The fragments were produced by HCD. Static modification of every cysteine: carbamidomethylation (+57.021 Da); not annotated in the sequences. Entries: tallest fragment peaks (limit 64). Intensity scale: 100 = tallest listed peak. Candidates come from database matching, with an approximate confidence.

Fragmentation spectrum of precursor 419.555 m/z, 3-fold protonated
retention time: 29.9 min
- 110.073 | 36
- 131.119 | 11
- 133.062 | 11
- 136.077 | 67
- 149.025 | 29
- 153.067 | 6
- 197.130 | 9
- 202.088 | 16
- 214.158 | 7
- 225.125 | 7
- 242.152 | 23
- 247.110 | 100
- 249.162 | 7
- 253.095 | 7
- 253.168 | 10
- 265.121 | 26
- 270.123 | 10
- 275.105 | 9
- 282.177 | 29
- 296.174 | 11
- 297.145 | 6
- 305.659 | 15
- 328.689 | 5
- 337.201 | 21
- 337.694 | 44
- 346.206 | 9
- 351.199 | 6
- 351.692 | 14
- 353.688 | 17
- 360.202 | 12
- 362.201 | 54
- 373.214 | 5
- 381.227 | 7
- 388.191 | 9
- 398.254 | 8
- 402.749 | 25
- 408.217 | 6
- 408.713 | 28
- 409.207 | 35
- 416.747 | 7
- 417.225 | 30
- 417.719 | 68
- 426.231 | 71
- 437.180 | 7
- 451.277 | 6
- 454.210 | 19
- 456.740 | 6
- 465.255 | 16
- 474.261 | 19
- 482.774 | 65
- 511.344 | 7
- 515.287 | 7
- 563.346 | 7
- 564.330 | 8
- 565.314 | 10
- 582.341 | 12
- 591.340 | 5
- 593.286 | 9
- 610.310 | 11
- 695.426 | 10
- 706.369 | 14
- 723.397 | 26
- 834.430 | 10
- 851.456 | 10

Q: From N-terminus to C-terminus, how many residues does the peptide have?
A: Length: 10 residues.

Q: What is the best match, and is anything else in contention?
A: EYLQIRPSHN
Reliability: 0.99
Alternative assignments: none

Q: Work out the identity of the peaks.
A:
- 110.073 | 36 imm. H
- 131.119 | 11 ?
- 133.062 | 11 y1+
- 136.077 | 67 imm. Y
- 149.025 | 29 ?
- 153.067 | 6 ?
- 197.130 | 9 ?
- 202.088 | 16 ?
- 214.158 | 7 int(LQ-CO)
- 225.125 | 7 ?
- 242.152 | 23 int(LQ)
- 247.110 | 100 ?
- 249.162 | 7 ?
- 253.095 | 7 y2-NH3+
- 253.168 | 10 ?
- 265.121 | 26 a2+
- 270.123 | 10 y2+
- 275.105 | 9 b2-H2O+
- 282.177 | 29 ?
- 296.174 | 11 ?
- 297.145 | 6 y5-NH3++
- 305.659 | 15 y5++
- 328.689 | 5 ?
- 337.201 | 21 ?
- 337.694 | 44 ?
- 346.206 | 9 ?
- 351.199 | 6 ?
- 351.692 | 14 ?
- 353.688 | 17 y6-NH3++
- 360.202 | 12 ?
- 362.201 | 54 y6++
- 373.214 | 5 ?
- 381.227 | 7 ?
- 388.191 | 9 b3-H2O+
- 398.254 | 8 int(QIR)
- 402.749 | 25 ?
- 408.217 | 6 ?
- 408.713 | 28 ?
- 409.207 | 35 ?
- 416.747 | 7 ?
- 417.225 | 30 y7-H2O++
- 417.719 | 68 y7-NH3++
- 426.231 | 71 y7++
- 437.180 | 7 y4-NH3+
- 451.277 | 6 ?
- 454.210 | 19 y4+
- 456.740 | 6 ?
- 465.255 | 16 ?
- 474.261 | 19 y8-NH3++
- 482.774 | 65 y8++
- 511.344 | 7 ?
- 515.287 | 7 ?
- 563.346 | 7 ?
- 564.330 | 8 ?
- 565.314 | 10 ?
- 582.341 | 12 ?
- 591.340 | 5 ?
- 593.286 | 9 y5-NH3+
- 610.310 | 11 y5+
- 695.426 | 10 ?
- 706.369 | 14 y6-NH3+
- 723.397 | 26 y6+
- 834.430 | 10 y7-NH3+
- 851.456 | 10 y7+

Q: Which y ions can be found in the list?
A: y1, y2, y4, y5, y6, y7 and y8.